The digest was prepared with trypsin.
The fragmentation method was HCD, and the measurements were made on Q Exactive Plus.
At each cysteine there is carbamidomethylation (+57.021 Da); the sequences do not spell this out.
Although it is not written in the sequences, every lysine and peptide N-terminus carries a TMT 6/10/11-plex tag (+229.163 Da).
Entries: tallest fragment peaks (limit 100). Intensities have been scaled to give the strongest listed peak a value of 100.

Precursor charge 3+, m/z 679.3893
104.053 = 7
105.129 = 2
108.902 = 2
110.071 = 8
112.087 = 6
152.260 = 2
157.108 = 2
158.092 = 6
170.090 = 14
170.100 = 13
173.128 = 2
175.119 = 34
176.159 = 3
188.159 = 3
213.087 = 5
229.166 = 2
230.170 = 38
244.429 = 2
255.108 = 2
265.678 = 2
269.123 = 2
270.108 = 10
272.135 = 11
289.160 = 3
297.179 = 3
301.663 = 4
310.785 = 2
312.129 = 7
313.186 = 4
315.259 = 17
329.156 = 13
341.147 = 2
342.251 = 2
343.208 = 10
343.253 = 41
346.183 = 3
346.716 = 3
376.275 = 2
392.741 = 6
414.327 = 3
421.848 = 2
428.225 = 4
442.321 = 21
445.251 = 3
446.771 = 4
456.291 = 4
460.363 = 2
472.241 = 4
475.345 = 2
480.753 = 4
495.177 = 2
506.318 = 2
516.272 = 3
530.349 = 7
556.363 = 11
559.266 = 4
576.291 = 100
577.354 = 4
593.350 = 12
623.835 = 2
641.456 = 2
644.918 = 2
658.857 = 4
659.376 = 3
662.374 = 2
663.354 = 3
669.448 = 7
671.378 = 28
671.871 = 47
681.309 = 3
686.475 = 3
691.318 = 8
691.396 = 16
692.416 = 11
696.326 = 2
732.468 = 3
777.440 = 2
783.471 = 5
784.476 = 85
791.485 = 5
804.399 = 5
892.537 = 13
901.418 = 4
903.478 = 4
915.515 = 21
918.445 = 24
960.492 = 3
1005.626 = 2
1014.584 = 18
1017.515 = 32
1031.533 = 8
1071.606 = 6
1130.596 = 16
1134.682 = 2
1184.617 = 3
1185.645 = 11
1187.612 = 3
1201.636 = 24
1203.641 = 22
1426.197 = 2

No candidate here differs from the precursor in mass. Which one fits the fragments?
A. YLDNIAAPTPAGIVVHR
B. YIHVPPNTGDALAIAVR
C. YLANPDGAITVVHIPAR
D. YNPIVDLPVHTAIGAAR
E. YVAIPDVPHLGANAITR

C (YLANPDGAITVVHIPAR). Ion matches (b and y): 2 for A, 2 for B, 17 for C, 2 for D and 1 for E.

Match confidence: 95%
Peak annotations: 175.119 y1, 343.208 y3, 456.291 y4, 593.350 y5, 297.179 y5++, 692.416 y6, 346.716 y6++, 791.485 y7, 892.537 y8, 446.771 y8++, 1005.626 y9, 506.318 b2, 577.354 b3, 691.396 b4, 903.478 b6, 960.492 b7, 1031.533 b8, 157.108 y1-H2O, 158.092 y1-NH3, 110.071 imm(H), 112.087 imm(R-NH3), 230.170 tag ion
Likely co-fragmented peptide: LVNLDMVGNR (2+), giving 289.160 y2, 346.183 y3, 442.321 b2, 445.251 y4, 556.363 b3, 576.291 y5, 669.448 b4, 691.318 y6, 784.476 b5, 804.399 y7, 915.515 b6, 918.445 y8, 1014.584 b7, 1017.515 y9, 1071.606 b8, 1185.645 b9